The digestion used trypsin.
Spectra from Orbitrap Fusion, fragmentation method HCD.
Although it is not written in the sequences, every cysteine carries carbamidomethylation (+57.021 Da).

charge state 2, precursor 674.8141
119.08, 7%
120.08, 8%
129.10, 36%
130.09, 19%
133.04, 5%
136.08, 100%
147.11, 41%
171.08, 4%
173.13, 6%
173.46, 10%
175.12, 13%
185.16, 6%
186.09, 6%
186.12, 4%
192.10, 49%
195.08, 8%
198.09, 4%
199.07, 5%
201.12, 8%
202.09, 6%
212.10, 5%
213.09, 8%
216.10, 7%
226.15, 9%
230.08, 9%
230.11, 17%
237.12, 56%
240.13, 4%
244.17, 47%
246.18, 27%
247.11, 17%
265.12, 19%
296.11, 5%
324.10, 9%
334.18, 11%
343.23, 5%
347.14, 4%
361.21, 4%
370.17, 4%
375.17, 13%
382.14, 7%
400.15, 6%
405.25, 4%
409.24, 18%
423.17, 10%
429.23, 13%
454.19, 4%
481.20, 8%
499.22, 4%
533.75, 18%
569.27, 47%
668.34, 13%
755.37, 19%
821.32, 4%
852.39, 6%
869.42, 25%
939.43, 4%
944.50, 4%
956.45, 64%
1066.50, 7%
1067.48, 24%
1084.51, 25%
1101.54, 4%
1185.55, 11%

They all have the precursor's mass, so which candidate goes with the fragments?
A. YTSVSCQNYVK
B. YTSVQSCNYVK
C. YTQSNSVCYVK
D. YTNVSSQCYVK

(C)
Matched b and y fragment ions: 6 for A, 6 for B, 11 for C and 7 for D.

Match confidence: almost certain, 99%
Peaks accounted for:
y1-H2O: 129.10
y1-NH3: 130.09
imm C(cam): 133.04
imm Y: 136.08
y1: 147.11
QS-H2O internal: 198.09
TQ-H2O internal: 212.10
QS internal: 216.10
TQ internal: 230.11
a2: 237.12
y2: 246.18
b2-H2O: 247.11
b2: 265.12
CY-CO internal: 296.11
CY internal: 324.10
SVC internal: 347.14
b3-H2O: 375.17
y3: 409.24
VCY internal: 423.17
y9-H2O^2+: 533.75
y4: 569.27
y5: 668.34
y6: 755.37
y7-NH3: 852.39
y7: 869.42
y8-NH3: 939.43
y8: 956.45
y9-H2O: 1066.50
y9-NH3: 1067.48
y9: 1084.51
y10: 1185.55